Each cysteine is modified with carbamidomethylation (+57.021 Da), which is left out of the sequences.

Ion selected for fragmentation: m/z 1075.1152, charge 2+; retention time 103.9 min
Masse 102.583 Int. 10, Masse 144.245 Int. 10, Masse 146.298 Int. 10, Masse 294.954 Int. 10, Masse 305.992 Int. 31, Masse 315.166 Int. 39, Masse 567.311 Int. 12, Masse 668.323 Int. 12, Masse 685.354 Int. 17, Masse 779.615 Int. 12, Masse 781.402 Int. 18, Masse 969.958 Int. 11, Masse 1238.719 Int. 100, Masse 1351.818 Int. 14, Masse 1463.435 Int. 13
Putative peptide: ISNIQELLPVLEQIVQQGK (possible)
Neutral mass: 2148.216 Da
Peak labels:
Masse 102.583 Int. 10 [?], Masse 144.245 Int. 10 [?], Masse 146.298 Int. 10 [?], Masse 294.954 Int. 10 [?], Masse 305.992 Int. 31 [?], Masse 315.166 Int. 39 [b3], Masse 567.311 Int. 12 [internal-PVLEQ], Masse 668.323 Int. 12 [b6-NH3], Masse 685.354 Int. 17 [b6], Masse 779.615 Int. 12 [?], Masse 781.402 Int. 18 [b7-NH3], Masse 969.958 Int. 11 [?], Masse 1238.719 Int. 100 [y11], Masse 1351.818 Int. 14 [y12], Masse 1463.435 Int. 13 [?]

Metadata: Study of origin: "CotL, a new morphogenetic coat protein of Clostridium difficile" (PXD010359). Species: Clostridioides difficile 630. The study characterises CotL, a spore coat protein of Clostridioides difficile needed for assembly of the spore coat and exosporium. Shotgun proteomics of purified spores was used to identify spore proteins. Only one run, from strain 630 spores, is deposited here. Sample details: strain: 630; material: spores; extract: total spore proteins, urea 8 M. The enzyme used for digestion was trypsin. Run on Q Exactive HF, fragmented with HCD.